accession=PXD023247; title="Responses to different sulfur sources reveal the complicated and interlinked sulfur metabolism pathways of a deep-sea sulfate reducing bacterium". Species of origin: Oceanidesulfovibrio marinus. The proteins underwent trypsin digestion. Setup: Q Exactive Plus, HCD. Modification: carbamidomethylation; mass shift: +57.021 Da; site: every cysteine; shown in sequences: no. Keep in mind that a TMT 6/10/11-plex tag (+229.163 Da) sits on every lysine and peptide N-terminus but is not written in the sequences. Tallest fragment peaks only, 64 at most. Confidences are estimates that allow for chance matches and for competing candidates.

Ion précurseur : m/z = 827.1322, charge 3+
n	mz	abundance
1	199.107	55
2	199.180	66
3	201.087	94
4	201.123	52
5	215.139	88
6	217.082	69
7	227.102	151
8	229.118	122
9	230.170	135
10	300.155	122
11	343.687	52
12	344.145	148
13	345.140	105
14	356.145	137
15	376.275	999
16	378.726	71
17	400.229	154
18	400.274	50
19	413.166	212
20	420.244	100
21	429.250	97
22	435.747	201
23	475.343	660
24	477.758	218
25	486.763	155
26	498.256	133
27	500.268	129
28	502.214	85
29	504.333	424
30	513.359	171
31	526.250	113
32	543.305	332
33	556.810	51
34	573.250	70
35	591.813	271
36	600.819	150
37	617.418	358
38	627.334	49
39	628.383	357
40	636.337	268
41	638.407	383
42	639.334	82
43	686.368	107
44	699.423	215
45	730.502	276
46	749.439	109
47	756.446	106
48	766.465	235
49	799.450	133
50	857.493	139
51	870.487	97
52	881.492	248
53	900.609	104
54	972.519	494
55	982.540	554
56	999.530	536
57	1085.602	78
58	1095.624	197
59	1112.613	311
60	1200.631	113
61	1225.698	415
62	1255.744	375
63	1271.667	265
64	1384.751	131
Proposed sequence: GIIDAGTDIDALITDQYVK (firm, 99%)
Theoretical neutral mass: 2478.3623 Da
Precursor mass error: +5.0 ppm
Cleavages seen: 17 of 18
Order not fixed by the main ion series: G1-I2
Labelled peaks: y1 +K 376.28 | y2 +V 475.34 | y3 +Y 638.41 | y4 +Q 766.47 | y5 +D 881.49 | y6 +T 982.54 | y7 +I 1095.62 | b2 +GI 400.27 | b3 +I 513.36 | b4 +D 628.38 | b5 +A 699.42 | b6 +G 756.45 | b7 +T 857.49 | b8 +D 972.52 | b9 +I 1085.60 | b10 +D 1200.63 | b11 +A 1271.67 | b12 +L 1384.75 | y4-17 749.44 | internal-ID-28 201.12 | internal-IT 215.14 | internal-TD 217.08 | internal-ID 229.12 | internal-IDA 300.16 | internal-DID 344.15 | internal-TDQ 345.14 | whole tag 230.17